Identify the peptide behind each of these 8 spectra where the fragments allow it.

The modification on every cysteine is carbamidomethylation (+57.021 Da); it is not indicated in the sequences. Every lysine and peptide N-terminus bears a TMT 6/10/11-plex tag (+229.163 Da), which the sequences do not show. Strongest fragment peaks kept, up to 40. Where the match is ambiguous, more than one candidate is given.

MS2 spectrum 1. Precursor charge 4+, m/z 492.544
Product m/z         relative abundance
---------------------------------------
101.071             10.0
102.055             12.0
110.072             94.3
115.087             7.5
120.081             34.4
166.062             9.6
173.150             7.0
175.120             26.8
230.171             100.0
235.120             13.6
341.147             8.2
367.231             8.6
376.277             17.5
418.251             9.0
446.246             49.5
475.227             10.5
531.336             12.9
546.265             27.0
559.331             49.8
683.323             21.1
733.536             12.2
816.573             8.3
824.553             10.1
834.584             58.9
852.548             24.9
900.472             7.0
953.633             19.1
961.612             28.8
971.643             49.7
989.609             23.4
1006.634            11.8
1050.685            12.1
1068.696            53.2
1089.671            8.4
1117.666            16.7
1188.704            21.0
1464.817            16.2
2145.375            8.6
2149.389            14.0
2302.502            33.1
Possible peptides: {"SELPQDPHTKK": "near certain"}
Protein's organism: Homo sapiens
Ion assignments:
376.277	y1
733.536	y2
834.584	y3
971.643	y4
1068.696	y5
446.246	b2
559.331	b3
816.573	y3-18
953.633	y4-18
1050.685	y5-18
418.251	a2
531.336	a3
235.120	PH internal
341.147	PQD internal
101.071	Q immonium
102.055	E immonium
110.072	H immonium
230.171	cleaved tag

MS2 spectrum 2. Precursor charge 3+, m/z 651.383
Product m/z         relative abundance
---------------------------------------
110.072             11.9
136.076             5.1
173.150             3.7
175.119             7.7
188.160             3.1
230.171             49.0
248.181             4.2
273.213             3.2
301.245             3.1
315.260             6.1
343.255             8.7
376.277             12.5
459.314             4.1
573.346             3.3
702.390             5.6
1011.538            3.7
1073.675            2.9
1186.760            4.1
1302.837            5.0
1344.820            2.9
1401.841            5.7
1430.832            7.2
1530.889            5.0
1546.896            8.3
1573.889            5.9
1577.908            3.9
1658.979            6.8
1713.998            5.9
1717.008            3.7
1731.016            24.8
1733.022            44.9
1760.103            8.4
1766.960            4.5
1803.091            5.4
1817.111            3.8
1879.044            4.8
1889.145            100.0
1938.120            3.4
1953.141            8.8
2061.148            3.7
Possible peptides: {"LTEELKEQM[Oxidation]K": "very likely"}
Protein's organism: Homo sapiens
Ion assignments:
376.277	y1
343.255	b1
573.346	b3
702.390	b4
459.314	y2-64
1073.675	y5-64
1186.760	y6-64
315.260	a1
230.171	cleaved tag

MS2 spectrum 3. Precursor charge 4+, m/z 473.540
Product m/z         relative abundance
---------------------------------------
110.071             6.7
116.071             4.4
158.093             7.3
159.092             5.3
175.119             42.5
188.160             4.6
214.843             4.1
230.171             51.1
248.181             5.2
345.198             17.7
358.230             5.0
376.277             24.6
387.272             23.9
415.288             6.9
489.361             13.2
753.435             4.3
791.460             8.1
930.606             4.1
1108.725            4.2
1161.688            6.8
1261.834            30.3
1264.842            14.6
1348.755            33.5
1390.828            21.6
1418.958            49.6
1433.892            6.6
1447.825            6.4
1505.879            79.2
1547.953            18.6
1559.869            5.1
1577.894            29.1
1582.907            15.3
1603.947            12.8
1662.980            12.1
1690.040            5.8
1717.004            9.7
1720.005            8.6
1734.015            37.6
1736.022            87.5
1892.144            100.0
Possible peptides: {"DWKGSKDVLR": "very likely"}
Protein's organism: Homo sapiens
Ion assignments:
175.119	y1
387.272	y3
345.198	b1
1603.947	b8
158.093	y1-17
159.092	W immonium
230.171	cleaved tag

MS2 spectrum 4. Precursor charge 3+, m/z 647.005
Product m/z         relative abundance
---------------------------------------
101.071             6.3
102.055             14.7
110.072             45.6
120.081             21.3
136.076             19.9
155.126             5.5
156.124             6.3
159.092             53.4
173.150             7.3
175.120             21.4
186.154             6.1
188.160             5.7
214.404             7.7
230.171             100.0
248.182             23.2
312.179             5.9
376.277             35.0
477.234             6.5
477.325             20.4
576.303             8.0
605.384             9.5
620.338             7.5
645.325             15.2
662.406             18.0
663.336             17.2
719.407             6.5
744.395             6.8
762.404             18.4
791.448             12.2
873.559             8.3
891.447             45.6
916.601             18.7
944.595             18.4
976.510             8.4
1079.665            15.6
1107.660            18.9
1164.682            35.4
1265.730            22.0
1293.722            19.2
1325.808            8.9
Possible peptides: {"SCVSVEWAEGGATK": "near certain"}
Protein's organism: Homo sapiens
Ion assignments:
376.277	y1
477.325	y2
605.384	y4
662.406	y5
791.448	y6
477.234	b2
576.303	b3
663.336	b4
762.404	b5
891.447	b6
645.325	b4-18
744.395	b5-18
102.055	E immonium
159.092	W immonium
230.171	cleaved tag

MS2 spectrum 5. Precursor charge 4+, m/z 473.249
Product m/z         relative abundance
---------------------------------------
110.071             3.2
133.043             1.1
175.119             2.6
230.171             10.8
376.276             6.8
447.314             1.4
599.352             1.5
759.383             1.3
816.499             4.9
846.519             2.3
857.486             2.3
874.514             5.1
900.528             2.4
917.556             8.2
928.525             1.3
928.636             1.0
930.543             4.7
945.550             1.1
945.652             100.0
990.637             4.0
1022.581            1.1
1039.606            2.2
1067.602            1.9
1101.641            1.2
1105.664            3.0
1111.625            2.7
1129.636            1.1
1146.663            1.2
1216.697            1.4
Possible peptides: {"NKDNHCM[Oxidation]EVIR": "very likely"}
Ion assignments:
175.119	y1
816.499	b3
930.543	b4
1067.602	b5
599.352	y5-64
759.383	y6-64
1039.606	a5
110.071	H immonium
133.043	C(cam) immonium
230.171	cleaved tag

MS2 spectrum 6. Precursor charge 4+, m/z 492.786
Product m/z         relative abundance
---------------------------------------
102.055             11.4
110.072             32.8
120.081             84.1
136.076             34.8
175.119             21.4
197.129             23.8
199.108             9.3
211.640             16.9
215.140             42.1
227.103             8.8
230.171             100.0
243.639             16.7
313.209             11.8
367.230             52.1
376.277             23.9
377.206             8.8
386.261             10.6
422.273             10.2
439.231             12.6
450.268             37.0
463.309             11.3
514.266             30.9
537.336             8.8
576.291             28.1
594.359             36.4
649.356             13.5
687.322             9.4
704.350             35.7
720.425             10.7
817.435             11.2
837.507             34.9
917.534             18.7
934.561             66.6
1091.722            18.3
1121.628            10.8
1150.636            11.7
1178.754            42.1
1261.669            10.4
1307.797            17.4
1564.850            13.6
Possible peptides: {"M[Oxidation]HFESGSTLKK": "near certain"}
Protein's organism: Homo sapiens
Ion assignments:
376.277	y1
1091.722	y6
1178.754	y7
1307.797	y8
377.206	b1
514.266	b2
450.268	b2-64
102.055	E immonium
110.072	H immonium
120.081	F immonium
230.171	cleaved tag

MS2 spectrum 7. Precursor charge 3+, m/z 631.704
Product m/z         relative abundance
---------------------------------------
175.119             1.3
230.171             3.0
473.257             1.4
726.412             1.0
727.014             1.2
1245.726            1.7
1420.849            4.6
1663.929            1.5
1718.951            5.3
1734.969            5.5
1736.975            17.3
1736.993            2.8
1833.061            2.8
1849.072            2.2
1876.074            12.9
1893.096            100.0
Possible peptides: {"QDKMTNAKNR": "toss-up"}
Ion assignments:
175.119	y1
1420.849	y8
473.257	b2
1718.951	b9
1893.096	parent
230.171	cleaved tag

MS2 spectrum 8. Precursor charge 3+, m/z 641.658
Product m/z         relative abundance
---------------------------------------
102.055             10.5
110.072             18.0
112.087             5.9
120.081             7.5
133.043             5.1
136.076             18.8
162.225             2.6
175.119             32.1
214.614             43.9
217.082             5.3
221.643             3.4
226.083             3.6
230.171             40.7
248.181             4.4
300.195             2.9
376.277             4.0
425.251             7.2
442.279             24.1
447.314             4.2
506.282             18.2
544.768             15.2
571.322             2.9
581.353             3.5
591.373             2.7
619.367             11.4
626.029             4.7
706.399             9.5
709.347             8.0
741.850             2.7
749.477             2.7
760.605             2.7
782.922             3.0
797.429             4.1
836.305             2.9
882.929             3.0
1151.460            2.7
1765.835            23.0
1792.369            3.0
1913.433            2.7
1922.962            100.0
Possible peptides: {"FELSENCSERPGLR": "very likely"}
Protein's organism: Homo sapiens
Ion assignments:
175.119	y1
442.279	y4
221.643	y4(2+)
544.768	y9(2+)
709.347	y12(2+)
506.282	b2
619.367	b3
706.399	b4
425.251	y4-17
581.353	y5-17
797.429	y7-17
591.373	a3
1922.962	parent
102.055	E immonium
112.087	R-17 immonium
120.081	F immonium
133.043	C(cam) immonium
230.171	cleaved tag

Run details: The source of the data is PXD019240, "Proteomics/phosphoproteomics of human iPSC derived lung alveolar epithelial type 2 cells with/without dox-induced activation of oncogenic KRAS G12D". Sample source (organism): Homo sapiens. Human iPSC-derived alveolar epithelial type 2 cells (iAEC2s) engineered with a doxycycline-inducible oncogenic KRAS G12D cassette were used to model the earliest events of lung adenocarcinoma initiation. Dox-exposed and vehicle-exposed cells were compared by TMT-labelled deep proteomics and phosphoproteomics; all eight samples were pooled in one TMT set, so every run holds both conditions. Cleaved with trypsin. The mass spectrometer used for acquisition was Q Exactive HF-X. Charge deconvolution was applied to those fragments whose charge was readable.